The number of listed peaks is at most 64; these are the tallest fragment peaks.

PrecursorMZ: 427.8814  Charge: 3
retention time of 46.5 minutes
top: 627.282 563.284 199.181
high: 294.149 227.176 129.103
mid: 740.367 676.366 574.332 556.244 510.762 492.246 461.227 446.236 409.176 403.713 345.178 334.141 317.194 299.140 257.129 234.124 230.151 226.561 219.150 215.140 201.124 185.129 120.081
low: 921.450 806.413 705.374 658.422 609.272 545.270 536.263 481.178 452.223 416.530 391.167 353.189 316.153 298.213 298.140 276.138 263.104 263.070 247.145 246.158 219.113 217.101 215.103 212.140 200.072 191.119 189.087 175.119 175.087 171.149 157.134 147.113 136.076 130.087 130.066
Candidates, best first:
1. NFVDTMKEAAR 0.99
Modifications: none; Elemental formula: C54H88N16O18S; Backbone bonds with an ion: 9 of 10; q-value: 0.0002; Protein's organism: Fervidobacterium pennivorans; Order not shown by the fragments: N1-F2
Assigned peaks:
175.119,y1
246.158,y2
317.194,y3
446.236,y4
574.332,y5
705.374,y6
353.189,y6²⁺
806.413,y7
403.713,y7²⁺
921.450,y8
461.227,y8²⁺
510.762,y9²⁺
452.223,y8-H2O²⁺
234.124,a2
120.081,immonium F
Likely co-fragmented peptide: LLAFDM[Oxidation]K, charge 2, m/z 427.23; its peaks: y1 147.113, b2 227.176, y2 294.149, b3 298.213, y3 409.176, y4 556.244, y5 627.282, y6 740.367

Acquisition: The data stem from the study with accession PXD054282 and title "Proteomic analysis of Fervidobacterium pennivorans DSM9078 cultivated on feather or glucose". organism=Fervidobacterium pennivorans DSM 9078. For digestion, trypsin was used. Note that the instrument was Orbitrap Exploris 480.